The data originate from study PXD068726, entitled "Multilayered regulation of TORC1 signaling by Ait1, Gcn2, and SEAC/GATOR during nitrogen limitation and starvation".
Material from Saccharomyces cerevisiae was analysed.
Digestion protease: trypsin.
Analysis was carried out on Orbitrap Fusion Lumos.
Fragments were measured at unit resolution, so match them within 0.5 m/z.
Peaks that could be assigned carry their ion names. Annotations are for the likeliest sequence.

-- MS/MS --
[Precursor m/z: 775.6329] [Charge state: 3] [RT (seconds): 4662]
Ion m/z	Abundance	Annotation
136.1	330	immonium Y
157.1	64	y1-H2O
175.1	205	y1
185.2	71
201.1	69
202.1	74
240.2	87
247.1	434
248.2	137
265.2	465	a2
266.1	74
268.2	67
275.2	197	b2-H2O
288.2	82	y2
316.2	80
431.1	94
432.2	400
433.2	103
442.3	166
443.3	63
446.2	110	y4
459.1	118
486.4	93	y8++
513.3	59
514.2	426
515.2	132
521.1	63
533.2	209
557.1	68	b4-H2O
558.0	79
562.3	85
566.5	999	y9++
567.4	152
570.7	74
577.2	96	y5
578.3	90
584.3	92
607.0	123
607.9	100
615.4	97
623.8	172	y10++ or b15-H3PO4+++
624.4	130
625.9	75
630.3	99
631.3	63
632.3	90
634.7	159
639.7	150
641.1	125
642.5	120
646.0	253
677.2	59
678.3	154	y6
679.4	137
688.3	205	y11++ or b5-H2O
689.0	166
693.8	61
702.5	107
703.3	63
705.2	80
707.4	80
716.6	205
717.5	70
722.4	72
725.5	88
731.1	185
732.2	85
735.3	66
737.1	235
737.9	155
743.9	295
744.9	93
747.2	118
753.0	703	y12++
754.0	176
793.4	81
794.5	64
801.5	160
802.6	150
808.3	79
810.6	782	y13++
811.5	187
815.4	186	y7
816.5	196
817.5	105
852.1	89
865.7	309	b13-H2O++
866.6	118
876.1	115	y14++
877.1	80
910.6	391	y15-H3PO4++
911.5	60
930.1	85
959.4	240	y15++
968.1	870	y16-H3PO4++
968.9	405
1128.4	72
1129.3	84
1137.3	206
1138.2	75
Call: EYDS(ph)MDEEDC(cam)RHTMSAIR 99%
Mods: phosphorylation on S4 and carbamidomethylation on C10 | Matched intensity: 41%